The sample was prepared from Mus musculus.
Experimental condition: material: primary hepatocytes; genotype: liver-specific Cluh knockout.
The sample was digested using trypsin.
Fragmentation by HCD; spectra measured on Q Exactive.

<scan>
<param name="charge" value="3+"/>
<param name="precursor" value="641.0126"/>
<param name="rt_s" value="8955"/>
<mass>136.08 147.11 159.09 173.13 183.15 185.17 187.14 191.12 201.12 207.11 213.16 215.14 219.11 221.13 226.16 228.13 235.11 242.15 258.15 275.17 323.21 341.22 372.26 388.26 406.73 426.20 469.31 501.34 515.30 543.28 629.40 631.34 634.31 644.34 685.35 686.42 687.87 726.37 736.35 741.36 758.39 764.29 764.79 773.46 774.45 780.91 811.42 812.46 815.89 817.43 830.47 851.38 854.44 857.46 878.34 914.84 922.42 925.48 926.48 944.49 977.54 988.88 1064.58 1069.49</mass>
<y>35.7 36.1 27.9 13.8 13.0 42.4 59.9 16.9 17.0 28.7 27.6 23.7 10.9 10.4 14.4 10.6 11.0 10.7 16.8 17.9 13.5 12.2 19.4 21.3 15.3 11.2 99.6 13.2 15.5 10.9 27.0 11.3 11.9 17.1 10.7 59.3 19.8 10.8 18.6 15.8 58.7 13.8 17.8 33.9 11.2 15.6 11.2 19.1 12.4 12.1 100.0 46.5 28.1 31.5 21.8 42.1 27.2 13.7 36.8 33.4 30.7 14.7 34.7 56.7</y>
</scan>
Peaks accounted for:
- y1, 147.11
- y2, 275.17
- y3, 388.26
- y4, 501.34
- y6, 629.40
- y7, 686.42
- y8, 773.46
- y9, 830.47
- y10, 977.54
- y11, 1064.58
- b4, 515.30
- b5, 644.34
- b6, 758.39
- b7, 857.46
- b8, 944.49
- y2-NH3, 258.15
- y9-H2O, 812.46
- y9-H2O++, 406.73
- b6-NH3, 741.36
- b8-H2O, 926.48
- internal SI-CO, 173.13
- internal SI, 201.12
- internal SF-CO, 207.11
- internal SF, 235.11
- internal LQ, 242.15
- immonium W, 159.09
Putative IDs:
* KWSIENVSFGSGGALLQK (secure, 99%)
Modifications: none; Molecular formula: C87H137N23O26; Calculated mass: 1920.0105 Da; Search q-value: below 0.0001; Protein match: Nicotinamide phosphoribosyltransferase (Nampt, Q99KQ4); Position in protein: 372-389; Organism: Mus musculus; Neutral mass: 1920.016 Da
Likely interfering peptide: IVFADGNFWGR (2+), giving b2 213.16, y6 736.35, y7 851.38, y8 922.42, y9 1069.49